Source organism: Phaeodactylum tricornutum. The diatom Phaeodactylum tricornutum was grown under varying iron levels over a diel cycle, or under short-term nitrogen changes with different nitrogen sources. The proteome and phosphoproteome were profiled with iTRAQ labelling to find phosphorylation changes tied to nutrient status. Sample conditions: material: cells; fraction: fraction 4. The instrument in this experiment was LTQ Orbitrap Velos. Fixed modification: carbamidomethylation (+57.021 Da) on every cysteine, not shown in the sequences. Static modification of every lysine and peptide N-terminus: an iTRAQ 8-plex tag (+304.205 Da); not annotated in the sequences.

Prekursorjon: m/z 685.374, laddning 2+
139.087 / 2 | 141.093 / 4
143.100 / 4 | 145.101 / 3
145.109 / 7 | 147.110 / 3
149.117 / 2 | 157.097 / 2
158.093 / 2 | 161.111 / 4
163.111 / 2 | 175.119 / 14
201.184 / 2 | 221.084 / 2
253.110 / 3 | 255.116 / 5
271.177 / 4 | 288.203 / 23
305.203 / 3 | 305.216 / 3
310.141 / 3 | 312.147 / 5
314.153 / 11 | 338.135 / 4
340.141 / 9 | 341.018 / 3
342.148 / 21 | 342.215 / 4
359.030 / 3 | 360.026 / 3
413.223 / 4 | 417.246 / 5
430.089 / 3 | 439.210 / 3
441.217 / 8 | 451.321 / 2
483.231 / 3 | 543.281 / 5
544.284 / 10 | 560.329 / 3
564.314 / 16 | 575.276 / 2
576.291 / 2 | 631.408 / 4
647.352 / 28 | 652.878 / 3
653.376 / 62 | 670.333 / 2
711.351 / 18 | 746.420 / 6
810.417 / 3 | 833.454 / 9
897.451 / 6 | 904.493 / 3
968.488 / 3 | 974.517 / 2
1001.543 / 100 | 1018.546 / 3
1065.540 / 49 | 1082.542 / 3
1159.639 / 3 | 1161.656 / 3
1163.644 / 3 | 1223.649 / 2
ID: PASVM[+15.9949]FELR
Match probability: 99%
Alternative assignments: none in contention
Mods: oxidation on M5; Formula: C54[13C]7H100N15[15N]O17S; Calculated monoisotopic mass: 1368.7378 Da; Intensity explained: 39%; Precursor neutral mass: 1368.733 Da; Order not fixed by the main ion series: none
Assigned peaks:
139.087 / 2 [?] | 141.093 / 4 [?]
143.100 / 4 [?] | 145.101 / 3 [?]
145.109 / 7 [?] | 147.110 / 3 [?]
149.117 / 2 [?] | 157.097 / 2 [?]
158.093 / 2 [y1-NH3] | 161.111 / 4 [?]
163.111 / 2 [?] | 175.119 / 14 [y1]
201.184 / 2 [?] | 221.084 / 2 [?]
253.110 / 3 [?] | 255.116 / 5 [?]
271.177 / 4 [y2-NH3] | 288.203 / 23 [y2]
305.203 / 3 [?] | 305.216 / 3 [tag ion]
310.141 / 3 [?] | 312.147 / 5 [?]
314.153 / 11 [?] | 338.135 / 4 [?]
340.141 / 9 [?] | 341.018 / 3 [?]
342.148 / 21 [?] | 342.215 / 4 [?]
359.030 / 3 [?] | 360.026 / 3 [?]
413.223 / 4 [?] | 417.246 / 5 [y3]
430.089 / 3 [?] | 439.210 / 3 [?]
441.217 / 8 [?] | 451.321 / 2 [?]
483.231 / 3 [?] | 543.281 / 5 [?]
544.284 / 10 [?] | 560.329 / 3 [?]
564.314 / 16 [y4] | 575.276 / 2 [?]
576.291 / 2 [?] | 631.408 / 4 [?]
647.352 / 28 [y5-CH4SO] | 652.878 / 3 [?]
653.376 / 62 [precursor-CH4SO^2] | 670.333 / 2 [?]
711.351 / 18 [y5] | 746.420 / 6 [y6-CH4SO]
810.417 / 3 [y6] | 833.454 / 9 [y7-CH4SO]
897.451 / 6 [y7] | 904.493 / 3 [y8-CH4SO]
968.488 / 3 [y8] | 974.517 / 2 [?]
1001.543 / 100 [?] | 1018.546 / 3 [b7-CH4SO]
1065.540 / 49 [?] | 1082.542 / 3 [b7]
1159.639 / 3 [?] | 1161.656 / 3 [?]
1163.644 / 3 [?] | 1223.649 / 2 [?]